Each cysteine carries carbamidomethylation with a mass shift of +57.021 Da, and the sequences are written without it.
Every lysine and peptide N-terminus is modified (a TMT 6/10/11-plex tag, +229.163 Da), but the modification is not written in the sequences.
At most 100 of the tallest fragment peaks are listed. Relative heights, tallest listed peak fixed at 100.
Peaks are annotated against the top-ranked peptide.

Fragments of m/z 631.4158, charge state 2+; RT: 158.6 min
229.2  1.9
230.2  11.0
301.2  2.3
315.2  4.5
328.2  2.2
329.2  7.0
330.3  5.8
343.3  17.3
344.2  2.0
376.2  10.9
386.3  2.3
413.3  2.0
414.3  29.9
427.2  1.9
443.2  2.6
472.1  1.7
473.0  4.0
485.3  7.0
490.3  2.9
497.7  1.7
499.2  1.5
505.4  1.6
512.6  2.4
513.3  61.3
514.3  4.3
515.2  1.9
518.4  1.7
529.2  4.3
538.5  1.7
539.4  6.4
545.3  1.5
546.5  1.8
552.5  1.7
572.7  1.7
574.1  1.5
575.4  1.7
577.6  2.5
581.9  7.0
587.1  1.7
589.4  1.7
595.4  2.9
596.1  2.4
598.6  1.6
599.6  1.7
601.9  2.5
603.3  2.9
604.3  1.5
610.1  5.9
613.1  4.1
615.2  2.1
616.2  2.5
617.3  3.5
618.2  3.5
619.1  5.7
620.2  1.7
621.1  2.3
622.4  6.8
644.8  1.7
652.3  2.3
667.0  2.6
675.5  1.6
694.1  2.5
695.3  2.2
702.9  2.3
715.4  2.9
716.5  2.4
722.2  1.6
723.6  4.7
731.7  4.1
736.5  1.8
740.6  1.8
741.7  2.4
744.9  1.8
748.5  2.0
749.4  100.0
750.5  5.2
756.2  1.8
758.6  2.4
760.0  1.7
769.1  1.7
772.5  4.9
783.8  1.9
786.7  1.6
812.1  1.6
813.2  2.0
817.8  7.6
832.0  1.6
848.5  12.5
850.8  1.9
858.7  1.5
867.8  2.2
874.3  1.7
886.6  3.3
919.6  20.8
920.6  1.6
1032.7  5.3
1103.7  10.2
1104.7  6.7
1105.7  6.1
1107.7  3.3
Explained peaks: y1 376.2; y2 539.4; y3 652.3; y4 749.4; y5 848.5; y6 919.6; b1 343.3; b2 414.3; b3 513.3; b5 723.6; b6 886.6; a1 315.2; a2 386.3; a3 485.3; precursor-H2O^2+ 622.4; b3 13C 514.3; y4 13C 750.5; y6 13C 920.6
Matches: {"LAVPLYK": "99%"}
Chemical formula: C56[13C]8H106N10[15N]2O13
Theoretical neutral mass: 1260.8211 Da
Precursor error: -3.2 ppm
Explained intensity: 56%
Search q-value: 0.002
Organism: Rattus norvegicus
Measured neutral mass: 1260.817 Da
Cleavage: one end was not made by the enzyme

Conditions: The specimen is from Rattus norvegicus. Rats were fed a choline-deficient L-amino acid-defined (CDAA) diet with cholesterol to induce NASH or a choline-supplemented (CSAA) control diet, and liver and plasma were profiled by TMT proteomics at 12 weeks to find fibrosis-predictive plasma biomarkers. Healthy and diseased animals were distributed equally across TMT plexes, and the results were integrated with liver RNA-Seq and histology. The sample: strain: Han Wistar (RjHan:WI); time: 12 weeks on diet; diet: CDAA and CSAA animals mixed in one TMT plex. Digestion of the proteins employed trypsin. The mass spectrometer used was Orbitrap Fusion Lumos, with CID as the fragmentation method. Fragment tolerance: 0.5 m/z.